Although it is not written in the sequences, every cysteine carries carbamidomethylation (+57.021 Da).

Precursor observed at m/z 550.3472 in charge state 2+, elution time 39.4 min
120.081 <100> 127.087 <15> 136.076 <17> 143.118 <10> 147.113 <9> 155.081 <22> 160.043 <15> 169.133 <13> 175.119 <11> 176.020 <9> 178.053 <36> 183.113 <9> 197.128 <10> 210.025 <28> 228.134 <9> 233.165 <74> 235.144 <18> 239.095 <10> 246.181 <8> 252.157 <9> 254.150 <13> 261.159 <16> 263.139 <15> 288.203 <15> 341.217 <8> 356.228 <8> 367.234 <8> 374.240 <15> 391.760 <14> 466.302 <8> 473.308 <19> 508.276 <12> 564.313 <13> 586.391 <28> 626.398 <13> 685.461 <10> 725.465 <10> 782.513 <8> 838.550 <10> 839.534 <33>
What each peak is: y1 +K = 147.11, y2 +V = 246.18, y3 +Q = 374.24, y4 +V = 473.31, y5 +L = 586.39, y6 +V = 685.46, y7 +P = 782.51, y7++ = 391.76, y8 +G = 839.53, b2 +LF = 261.16, y3-H2O = 356.23, a2 = 233.17, GP-CO internal = 127.09, GP internal = 155.08, PV-CO internal = 169.13, PV internal = 197.13, VQ internal = 228.13, GPV internal = 254.15, LVQ internal = 341.22, GPVL internal = 367.23, F immonium = 120.08
Candidate: LFGPVLVQVK
How sure: 99%
Other contenders: n/a
PTMs: none | Precursor mass error: -0.2 ppm | Share of listed intensity explained: 62% | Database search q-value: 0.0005 | Neutral mass: 1098.680 Da

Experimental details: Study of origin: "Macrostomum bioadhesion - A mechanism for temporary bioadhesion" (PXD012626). The sample was taken from Macrostomum lignano. Sample conditions: strain: DV1; material: adhesive footprints. Protease: trypsin. The instrument was Q Exactive, and the fragmentation method was HCD.